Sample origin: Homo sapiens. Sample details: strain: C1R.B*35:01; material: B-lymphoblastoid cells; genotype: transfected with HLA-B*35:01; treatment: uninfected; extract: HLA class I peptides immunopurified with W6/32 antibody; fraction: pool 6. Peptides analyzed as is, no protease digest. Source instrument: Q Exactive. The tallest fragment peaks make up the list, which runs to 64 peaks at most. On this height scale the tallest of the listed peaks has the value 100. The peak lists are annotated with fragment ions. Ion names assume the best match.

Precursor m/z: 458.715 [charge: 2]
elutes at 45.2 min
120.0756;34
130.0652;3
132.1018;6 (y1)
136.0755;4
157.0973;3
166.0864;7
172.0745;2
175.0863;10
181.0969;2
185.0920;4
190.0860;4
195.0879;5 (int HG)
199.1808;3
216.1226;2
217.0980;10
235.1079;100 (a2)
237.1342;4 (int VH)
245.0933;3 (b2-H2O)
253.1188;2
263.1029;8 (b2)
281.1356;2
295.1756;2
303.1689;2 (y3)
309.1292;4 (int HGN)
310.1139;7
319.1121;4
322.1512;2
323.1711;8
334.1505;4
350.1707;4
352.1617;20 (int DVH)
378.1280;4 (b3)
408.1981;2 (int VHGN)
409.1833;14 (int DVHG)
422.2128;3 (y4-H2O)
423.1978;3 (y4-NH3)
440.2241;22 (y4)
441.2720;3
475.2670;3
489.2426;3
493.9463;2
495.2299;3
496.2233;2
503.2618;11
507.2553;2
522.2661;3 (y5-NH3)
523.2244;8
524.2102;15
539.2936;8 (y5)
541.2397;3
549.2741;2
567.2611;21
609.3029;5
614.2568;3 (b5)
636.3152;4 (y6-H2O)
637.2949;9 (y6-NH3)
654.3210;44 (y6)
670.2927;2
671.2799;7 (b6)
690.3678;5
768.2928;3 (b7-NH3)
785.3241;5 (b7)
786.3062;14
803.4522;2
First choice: DFDVHGNL - almost certain, 99%
Mods: none; Theoretical neutral mass: 915.4086 Da; Intensity explained: 55%; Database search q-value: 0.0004; Source protein: PAN2-PAN3 deadenylation complex catalytic subunit PAN2 (PAN2, Q504Q3); Precursor neutral mass: 915.415 Da